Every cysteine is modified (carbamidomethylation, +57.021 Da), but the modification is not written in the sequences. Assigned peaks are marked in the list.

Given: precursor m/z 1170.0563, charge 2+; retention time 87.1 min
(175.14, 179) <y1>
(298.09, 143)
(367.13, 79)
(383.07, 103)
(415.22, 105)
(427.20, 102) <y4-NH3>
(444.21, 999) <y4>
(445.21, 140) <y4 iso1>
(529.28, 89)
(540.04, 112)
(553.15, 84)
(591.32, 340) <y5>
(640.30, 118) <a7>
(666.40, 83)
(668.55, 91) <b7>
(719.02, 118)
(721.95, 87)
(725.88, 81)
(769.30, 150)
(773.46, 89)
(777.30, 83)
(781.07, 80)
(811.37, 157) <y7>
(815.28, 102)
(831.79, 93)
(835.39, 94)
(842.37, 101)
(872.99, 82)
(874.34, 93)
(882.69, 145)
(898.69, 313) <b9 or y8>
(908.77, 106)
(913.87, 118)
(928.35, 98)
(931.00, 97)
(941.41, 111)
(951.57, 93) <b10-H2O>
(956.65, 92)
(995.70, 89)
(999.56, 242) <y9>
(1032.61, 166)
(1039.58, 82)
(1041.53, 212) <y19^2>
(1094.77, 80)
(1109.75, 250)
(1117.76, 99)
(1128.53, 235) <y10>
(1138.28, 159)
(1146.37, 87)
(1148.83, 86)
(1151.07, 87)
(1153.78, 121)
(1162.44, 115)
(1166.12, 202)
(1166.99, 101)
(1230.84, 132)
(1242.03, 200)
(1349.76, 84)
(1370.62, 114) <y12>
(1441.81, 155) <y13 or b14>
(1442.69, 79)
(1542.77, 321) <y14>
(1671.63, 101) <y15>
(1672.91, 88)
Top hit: GLSPEALETAELETSGYFPGDR, probability 99%
PTMs: none
Matched intensity: 43%
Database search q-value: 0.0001
Measured neutral mass: 2338.098 Da

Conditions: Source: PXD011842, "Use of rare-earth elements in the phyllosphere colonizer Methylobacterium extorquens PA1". Species of origin: Methylorubrum extorquens PA1. Proteolysis: trypsin. Data were collected with HCD fragmentation on Orbitrap Fusion. Fragment masses are of low resolution, good to about 0.5 m/z.